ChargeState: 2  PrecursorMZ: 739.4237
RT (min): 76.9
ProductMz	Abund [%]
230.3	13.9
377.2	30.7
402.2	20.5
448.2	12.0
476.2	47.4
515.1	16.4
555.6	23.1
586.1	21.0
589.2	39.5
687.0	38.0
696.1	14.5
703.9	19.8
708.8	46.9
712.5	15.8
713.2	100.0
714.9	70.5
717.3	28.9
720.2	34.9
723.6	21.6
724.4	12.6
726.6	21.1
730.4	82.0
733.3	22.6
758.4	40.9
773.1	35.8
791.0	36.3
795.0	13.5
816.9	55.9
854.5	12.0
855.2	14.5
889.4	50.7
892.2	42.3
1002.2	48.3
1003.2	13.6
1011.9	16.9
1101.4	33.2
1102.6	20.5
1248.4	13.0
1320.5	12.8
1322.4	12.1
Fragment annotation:
precursor-H2O^2	730.4
y8	889.4
y9	1002.2
b2	476.2
b6	892.2
y7	758.4
b3	589.2
y6	687.0
b4	720.2
y10	1101.4
b1	377.2
y5	586.1
y10 iso1	1102.6
y9 iso1	1003.2
a2	448.2
ID: [+229.1629]-FVLMATPNLSR
Probability: 0.99
Modified residues: a TMT 6/10/11-plex tag on the N-terminus | Chemical formula: C64[13C]4H113N16[15N]O17S | Calculated monoisotopic mass: 1476.8326 Da | Error: +0.2 ppm | Share of listed intensity explained: 45% | Backbone bonds with an ion: 6 of 10 | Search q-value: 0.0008 | Source protein: Arf-GAP with GTPase, ANK repeat and PH domain-containing protein 1 (Agap1, Q8BXK8) | Measured neutral mass: 1476.833 Da | Order not fixed by the main ion series: P7-R11

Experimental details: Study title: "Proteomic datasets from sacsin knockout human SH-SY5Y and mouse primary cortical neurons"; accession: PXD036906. The biological source of the sample is Mus musculus. Protein digestion was performed with trypsin. Fragmentation method: CID. Fragment m/z values are accurate only to about 0.5.